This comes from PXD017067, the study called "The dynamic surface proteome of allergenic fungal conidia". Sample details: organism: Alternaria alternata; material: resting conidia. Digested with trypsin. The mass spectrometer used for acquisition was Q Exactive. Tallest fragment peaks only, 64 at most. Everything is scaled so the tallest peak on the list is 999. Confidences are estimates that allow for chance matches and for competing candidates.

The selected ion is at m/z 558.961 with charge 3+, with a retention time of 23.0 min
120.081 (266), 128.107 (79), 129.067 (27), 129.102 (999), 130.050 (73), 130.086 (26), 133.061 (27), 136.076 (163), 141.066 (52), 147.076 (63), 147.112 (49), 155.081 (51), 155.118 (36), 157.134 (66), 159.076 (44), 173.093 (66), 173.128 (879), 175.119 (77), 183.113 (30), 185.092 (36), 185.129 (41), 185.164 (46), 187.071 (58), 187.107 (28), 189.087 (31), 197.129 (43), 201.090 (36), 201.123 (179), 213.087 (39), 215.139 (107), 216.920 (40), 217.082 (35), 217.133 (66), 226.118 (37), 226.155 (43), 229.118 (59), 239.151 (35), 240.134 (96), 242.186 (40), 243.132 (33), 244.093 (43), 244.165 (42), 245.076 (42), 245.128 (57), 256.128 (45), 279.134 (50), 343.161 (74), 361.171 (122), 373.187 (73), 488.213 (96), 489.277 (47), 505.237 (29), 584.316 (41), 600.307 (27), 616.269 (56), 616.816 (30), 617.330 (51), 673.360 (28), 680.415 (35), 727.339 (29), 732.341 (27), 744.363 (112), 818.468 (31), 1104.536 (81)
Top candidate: TVELKPFQDQKPGTS
Confidence in the match: 98%
Modified residues: none | Chemical formula: C74H119N19O25 | Calculated mass: 1673.8625 Da | Backbone bonds with an ion: 6 of 14 | Stretches of unproven order: T1-V2, P6-D9, Q10-K11, P12-S15
Labelled peaks:
361.171  y4+
617.330  y6+
1104.536  y10+
616.816  y11++
673.360  y12++
201.123  b2+
189.087  y2-H2O+
343.161  y4-H2O+
600.307  y6-NH3+
183.113  b2-H2O+
173.128  a2+
256.128  internal PGT
373.187  internal PFQ
488.213  internal PFQD
616.269  internal PFQDQ
744.363  internal PFQDQK
120.081  imm. F